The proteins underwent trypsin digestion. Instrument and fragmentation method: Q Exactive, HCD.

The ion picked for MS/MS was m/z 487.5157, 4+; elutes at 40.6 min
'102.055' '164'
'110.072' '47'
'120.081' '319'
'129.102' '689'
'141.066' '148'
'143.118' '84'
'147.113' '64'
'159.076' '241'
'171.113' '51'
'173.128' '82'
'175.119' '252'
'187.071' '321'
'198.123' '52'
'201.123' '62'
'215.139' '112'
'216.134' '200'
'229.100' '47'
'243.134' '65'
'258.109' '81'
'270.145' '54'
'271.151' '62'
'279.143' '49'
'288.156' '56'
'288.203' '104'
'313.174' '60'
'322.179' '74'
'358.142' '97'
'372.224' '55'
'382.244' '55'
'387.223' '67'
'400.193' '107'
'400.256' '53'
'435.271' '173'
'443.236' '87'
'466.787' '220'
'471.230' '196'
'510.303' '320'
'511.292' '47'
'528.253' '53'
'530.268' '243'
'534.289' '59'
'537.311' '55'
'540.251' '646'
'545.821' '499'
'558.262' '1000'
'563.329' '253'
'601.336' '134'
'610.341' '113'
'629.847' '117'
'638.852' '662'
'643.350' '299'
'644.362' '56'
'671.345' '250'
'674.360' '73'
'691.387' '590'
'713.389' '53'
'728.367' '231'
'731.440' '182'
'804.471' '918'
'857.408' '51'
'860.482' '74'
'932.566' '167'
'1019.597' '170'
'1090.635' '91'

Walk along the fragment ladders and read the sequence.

The neutral mass is 1946.034 Da for the 4+ precursor at m/z 487.5157.

y series from the C-terminal end, starting value H2O + H+ (19.018):
y1 175.119: +156.101 = R
y2 288.203: +113.084 = L/I
y3 435.271: +147.068 = F
y4 563.329: +128.058 = Q
y5 691.387: +128.058 = Q
y6 804.471: +113.084 = L/I
y7 932.566: +128.095 = K
y8 1019.597: +87.031 = S
y9 1090.635: +71.038 = A
Beyond the last y ion, up to the whole peptide (MH+): 856.41 = a gap that this step does not resolve

The b ladder begins at 1.007 (a proton) and is read from the N-terminus:
b2 271.151: +270.144 = perhaps N + R (order unknown)
b3 400.193: +129.042 = E
b4 471.230: +71.037 = A
b5 558.262: +87.032 = S
b6 671.345: +113.083 = L/I
b7 728.367: +57.022 = G
b8 857.408: +129.041 = E

That gives [270.144 Da]EASLGEASKLQQFLR; these steps do not settle the rest. Leu and Ile weigh the same, so both are written L.

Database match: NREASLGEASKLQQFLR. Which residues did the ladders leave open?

Gap 270.144 -> NR (270.144)
The peptide's calculated mass is 1946.033 Da.

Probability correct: 99%
Ions assigned:
immonium E	102.055
immonium F	120.081
internal-AS-H2O	141.066
internal-LG-CO	143.118
internal-AS	159.076
internal-LG	171.113
internal-SL-CO	173.128
y1	175.119
internal-GE	187.071
internal-SK-H2O	198.123
internal-SL	201.123
internal-SK	216.134
internal-GEA	258.109
b2	271.151
y2	288.203
b3	400.193
internal-ASKL	400.256
y3	435.271
a4	443.236
y7(2+)	466.787
b4	471.230
y8(2+)	510.303
a5	530.268
y9-NH3(2+)	537.311
b5-H2O	540.251
y9(2+)	545.821
b5	558.262
y4	563.329
y10-H2O(2+)	601.336
y10(2+)	610.341
y11-H2O(2+)	629.847
y11(2+)	638.852
a6	643.350
b6	671.345
y5-NH3	674.360
y5	691.387
b7	728.367
y6	804.471
b8	857.408
y7	932.566
y8	1019.597
y9	1090.635